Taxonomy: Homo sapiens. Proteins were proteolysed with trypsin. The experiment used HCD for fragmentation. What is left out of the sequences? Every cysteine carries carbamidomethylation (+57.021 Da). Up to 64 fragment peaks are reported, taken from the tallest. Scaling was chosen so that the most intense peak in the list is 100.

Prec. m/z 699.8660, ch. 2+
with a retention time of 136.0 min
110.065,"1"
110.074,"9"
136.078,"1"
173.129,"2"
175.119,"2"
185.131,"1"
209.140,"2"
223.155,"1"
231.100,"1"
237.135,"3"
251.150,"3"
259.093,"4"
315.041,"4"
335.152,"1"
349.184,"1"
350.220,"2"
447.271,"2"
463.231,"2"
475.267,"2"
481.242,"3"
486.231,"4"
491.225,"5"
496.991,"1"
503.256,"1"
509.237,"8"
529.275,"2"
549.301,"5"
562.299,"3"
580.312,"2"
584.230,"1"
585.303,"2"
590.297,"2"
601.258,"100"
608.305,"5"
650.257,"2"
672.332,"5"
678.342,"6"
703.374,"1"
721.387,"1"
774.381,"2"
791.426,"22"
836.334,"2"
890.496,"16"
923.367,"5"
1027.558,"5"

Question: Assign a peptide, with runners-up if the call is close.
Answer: EELHVLESLSSR
Probability: 0.99

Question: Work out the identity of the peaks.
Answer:
| m/z | ion |
|---|---|
| 175.119 | y1 |
| 349.184 | y3 |
| 549.301 | y5 |
| 678.342 | y6 |
| 791.426 | y7 |
| 890.496 | y8 |
| 1027.558 | y9 |
| 259.093 | b2 |
| 509.237 | b4 |
| 608.305 | b5 |
| 721.387 | b6 |
| 491.225 | b4-H2O |
| 590.297 | b5-H2O |
| 703.374 | b6-H2O |
| 231.100 | a2 |
| 481.242 | a4 |
| 580.312 | a5 |
| 350.220 | internal LHV |
| 110.074 | Imm-H |

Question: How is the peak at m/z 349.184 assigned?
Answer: Peak at m/z 349.184, assigned y3: the last 3 residues (SSR), charge 1+.

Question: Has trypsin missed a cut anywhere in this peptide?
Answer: There are none.